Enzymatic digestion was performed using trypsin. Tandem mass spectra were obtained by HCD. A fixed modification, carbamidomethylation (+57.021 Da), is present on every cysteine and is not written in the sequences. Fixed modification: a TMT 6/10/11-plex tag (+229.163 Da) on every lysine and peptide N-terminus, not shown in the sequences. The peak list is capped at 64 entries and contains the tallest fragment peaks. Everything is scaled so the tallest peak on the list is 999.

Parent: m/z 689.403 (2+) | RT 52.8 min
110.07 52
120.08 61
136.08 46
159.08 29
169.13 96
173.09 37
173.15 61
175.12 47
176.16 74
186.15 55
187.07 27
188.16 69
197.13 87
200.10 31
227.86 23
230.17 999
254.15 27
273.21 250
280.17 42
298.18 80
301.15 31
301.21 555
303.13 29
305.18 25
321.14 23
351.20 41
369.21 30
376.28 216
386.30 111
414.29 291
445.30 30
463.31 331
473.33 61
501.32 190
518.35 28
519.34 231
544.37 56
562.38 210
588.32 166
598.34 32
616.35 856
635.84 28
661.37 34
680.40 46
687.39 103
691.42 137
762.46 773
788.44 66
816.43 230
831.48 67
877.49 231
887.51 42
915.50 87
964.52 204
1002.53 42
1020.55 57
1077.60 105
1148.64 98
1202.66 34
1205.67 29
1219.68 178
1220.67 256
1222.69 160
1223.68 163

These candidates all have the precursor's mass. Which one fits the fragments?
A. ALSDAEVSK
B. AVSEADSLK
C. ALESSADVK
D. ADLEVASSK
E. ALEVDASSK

Choice A, ALSDAEVSK. Matching the b and y ions to the spectrum gives 16 for A, 8 for B, 7 for C, 6 for D and 8 for E.

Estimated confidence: firm
Assignments:
y1: 376.28
y2: 463.31
y3: 562.38
y4: 691.42
y5: 762.46
y6: 877.49
y7: 964.52
y8: 1077.60
b1: 301.21
b2: 414.29
b3: 501.32
b4: 616.35
b5: 687.39
b6: 816.43
b7: 915.50
b8: 1002.53
y2-H2O: 445.30
y3-H2O: 544.37
b4-H2O: 598.34
a1: 273.21
a2: 386.30
a3: 473.33
a6: 788.44
a7: 887.51
parent-H2O^2: 680.40
internal-DA-CO: 159.08
internal-DA: 187.07
intact tag: 230.17